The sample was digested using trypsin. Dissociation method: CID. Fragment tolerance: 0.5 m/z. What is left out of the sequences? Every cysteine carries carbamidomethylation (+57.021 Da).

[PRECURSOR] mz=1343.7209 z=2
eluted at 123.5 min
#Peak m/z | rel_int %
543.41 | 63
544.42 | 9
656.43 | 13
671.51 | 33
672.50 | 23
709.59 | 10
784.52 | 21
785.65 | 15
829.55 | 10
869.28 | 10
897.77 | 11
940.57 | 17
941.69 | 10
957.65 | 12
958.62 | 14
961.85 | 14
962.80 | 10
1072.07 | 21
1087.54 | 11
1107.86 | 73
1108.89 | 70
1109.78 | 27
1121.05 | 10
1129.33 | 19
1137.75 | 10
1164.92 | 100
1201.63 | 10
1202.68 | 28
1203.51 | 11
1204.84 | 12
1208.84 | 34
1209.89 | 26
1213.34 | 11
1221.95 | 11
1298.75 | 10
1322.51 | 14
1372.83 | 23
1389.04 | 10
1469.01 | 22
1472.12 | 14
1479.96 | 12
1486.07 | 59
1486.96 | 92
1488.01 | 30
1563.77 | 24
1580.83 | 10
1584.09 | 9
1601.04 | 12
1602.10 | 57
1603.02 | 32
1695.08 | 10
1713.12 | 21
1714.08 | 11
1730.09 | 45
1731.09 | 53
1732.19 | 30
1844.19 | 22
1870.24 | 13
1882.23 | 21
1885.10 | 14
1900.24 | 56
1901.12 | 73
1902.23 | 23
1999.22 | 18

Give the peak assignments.
543.41 y5+ | 671.51 y6+ +K | 784.52 y7+ +I | 897.77 y8+ +I | 1107.86 y10+ +PL | 1208.84 y11+ +T | 1486.07 y13+ +NY | 1601.04 y14+ +D | 1730.09 y15+ +E | 1900.24 y17+ +GI | 1221.95 y22++ | 957.65 b9+ | 1201.63 b11+ +ED | 1469.01 y13-NH3+ | 1584.09 y14-NH3+ | 1713.12 y15-NH3+ | 1882.23 y17-H2O+ | 940.57 b9-NH3+ | 1298.75 b12-NH3+ | 1885.10 b17-H2O+ | 544.42 y5+ iso1 | 941.69 b9-NH3+ iso1 | 1209.89 y11+ iso1 | 1714.08 y15-NH3+ iso1 | 1731.09 y15+ iso1 | 1901.12 y17+ iso1

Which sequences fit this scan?
* LMDANIEGIEDNYTPLIIKPSVIK - 99%

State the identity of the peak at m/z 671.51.
That's y6+ at m/z 671.51, in other words the last 6 residues (KPSVIK), charge 1+.